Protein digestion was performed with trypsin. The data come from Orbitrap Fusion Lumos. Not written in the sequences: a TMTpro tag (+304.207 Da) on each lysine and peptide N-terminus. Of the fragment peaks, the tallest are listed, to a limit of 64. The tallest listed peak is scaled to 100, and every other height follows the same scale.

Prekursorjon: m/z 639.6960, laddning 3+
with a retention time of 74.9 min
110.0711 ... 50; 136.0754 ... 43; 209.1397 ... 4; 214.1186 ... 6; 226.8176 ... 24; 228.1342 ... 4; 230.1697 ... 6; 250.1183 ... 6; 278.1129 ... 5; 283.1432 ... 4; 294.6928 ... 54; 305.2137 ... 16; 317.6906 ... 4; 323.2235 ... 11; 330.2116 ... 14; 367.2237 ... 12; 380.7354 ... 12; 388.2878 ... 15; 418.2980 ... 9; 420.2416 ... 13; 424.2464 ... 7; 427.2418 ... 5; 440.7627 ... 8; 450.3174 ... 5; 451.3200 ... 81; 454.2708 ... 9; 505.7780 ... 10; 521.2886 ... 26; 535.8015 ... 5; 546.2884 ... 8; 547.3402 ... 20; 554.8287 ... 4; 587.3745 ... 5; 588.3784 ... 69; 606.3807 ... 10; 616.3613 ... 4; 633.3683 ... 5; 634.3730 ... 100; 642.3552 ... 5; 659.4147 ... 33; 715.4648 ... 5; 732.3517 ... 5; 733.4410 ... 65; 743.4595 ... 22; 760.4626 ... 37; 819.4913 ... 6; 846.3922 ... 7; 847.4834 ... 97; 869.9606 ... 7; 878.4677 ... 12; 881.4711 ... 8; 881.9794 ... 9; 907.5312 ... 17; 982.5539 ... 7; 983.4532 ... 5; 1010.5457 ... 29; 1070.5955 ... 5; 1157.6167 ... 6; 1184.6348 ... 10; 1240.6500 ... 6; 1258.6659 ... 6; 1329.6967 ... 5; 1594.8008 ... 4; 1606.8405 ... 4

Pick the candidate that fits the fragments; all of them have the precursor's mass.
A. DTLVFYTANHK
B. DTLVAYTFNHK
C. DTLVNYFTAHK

C, sequence DTLVNYFTAHK. Count the b and y ions that match: 10 for A, 10 for B and 22 for C.

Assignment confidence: confident, 99%
Assignments: 451.32 [y1] | 588.38 [y2] | 294.69 [y2++] | 659.41 [y3] | 330.21 [y3++] | 760.46 [y4] | 380.74 [y4++] | 907.53 [y5] | 454.27 [y5++] | 1070.60 [y6] | 535.80 [y6++] | 1184.63 [y7] | 642.36 [y8++] | 420.24 [b1] | 521.29 [b2] | 634.37 [b3] | 733.44 [b4] | 847.48 [b5] | 1010.55 [b6] | 1157.62 [b7] | 1258.67 [b8] | 1329.70 [b9] | 616.36 [b3-H2O] | 1240.65 [b8-H2O] | 606.38 [a3] | 819.49 [a5] | 982.55 [a6] | 214.12 [VN internal] | 250.12 [NY-CO internal] | 278.11 [NY internal] | 110.07 [H immonium] | 136.08 [Y immonium] | 305.21 [whole tag]